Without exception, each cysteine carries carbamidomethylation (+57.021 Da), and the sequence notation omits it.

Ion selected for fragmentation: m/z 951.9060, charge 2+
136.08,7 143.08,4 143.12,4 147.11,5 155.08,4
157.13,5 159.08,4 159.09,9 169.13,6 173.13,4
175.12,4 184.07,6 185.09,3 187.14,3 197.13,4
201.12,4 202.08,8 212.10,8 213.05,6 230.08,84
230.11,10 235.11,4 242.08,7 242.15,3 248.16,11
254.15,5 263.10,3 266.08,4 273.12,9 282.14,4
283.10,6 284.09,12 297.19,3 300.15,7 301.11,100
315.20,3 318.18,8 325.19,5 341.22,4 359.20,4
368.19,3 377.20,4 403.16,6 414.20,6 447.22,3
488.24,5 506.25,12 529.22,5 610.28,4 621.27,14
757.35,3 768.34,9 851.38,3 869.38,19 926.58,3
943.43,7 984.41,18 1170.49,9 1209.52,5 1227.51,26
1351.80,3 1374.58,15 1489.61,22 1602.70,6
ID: NDAIDFGWDTFDEETK, firm, 99%
Modifications: none
Elemental formula: C84H115N19O32
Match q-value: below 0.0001
Precursor neutral mass: 1901.797 Da
Stretches of unproven order: N1-D2, D12-E13
Matched peaks: 147.11 (y1) | 159.09 (immonium W) | 202.08 (a2) | 213.05 (b2-NH3) | 230.08 (b2) | 235.11 (internal-DF-CO) | 248.16 (y2) | 263.10 (internal-DF) | 273.12 (a3) | 283.10 (b3-H2O) | 284.09 (b3-NH3) | 300.15 (internal-DAI) | 301.11 (b3) | 359.20 (y3-H2O) | 377.20 (y3) | 403.16 (internal-WDT) | 414.20 (b4) | 447.22 (internal-AIDF) | 488.24 (y4-H2O) | 529.22 (b5) | 621.27 (y5) | 768.34 (y6) | 851.38 (y7-H2O) | 869.38 (y7) | 984.41 (y8) | 1170.49 (y9) | 1227.51 (y10) | 1374.58 (y11) | 1489.61 (y12) | 1602.70 (y13)

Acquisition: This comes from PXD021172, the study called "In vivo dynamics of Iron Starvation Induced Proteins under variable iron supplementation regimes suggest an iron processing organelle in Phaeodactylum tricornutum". Sampled organism(s): Phaeodactylum tricornutum. The digesting enzyme was trypsin. Mass spectrometer: Q Exactive Plus.